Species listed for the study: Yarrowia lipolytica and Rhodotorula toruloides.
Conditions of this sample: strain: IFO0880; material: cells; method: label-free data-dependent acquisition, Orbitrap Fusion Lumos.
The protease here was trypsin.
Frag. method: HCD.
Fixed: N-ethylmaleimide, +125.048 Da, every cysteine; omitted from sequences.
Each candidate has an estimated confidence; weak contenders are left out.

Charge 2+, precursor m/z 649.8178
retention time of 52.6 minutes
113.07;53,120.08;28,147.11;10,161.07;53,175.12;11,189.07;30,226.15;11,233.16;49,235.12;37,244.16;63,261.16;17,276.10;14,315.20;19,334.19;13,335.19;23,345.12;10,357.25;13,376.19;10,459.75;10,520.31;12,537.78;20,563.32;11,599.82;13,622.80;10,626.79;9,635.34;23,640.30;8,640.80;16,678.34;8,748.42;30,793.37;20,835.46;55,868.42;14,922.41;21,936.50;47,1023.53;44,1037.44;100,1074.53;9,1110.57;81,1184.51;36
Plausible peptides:
1) GMSSTSIDYLPK (confidence 99%)
Elemental formula: C56H91N13O20S; Theoretical neutral mass: 1297.6224 Da; Bonds covered: 10 of 11; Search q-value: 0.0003; Neutral mass: 1297.621 Da; Order not fixed by the main ion series: G1-M2
Fragment ions: y1 = 147.11, a2 = 161.07, b2 = 189.07, y2-H2O = 226.15, y2 = 244.16, b3 = 276.10, b4-H2O = 345.12, y3 = 357.25, y8-H2O++ = 459.75, y4 = 520.31, y5 = 635.34, y6 = 748.42, y7 = 835.46, y8 = 936.50, y9 = 1023.53, y10 = 1110.57